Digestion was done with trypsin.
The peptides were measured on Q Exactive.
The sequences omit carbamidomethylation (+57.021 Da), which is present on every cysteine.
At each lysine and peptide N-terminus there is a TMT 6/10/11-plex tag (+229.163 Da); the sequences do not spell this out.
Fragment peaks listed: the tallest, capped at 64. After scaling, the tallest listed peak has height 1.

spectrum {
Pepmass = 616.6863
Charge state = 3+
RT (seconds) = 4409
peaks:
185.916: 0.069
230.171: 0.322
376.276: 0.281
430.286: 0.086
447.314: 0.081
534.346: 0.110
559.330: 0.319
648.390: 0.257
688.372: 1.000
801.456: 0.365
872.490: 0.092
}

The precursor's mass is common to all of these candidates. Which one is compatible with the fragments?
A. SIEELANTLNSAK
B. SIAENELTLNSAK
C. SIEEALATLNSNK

Answer: A, SIEELANTLNSAK. For the b and y ions, the match counts are 9 for A, 5 for B and 5 for C.

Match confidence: very strong
Peak assignments: intact tag 230.171, y1 376.276, b2 430.286, y2 447.314, y3 534.346, b3 559.330, y4 648.390, b4 688.372, b5 801.456, b6 872.490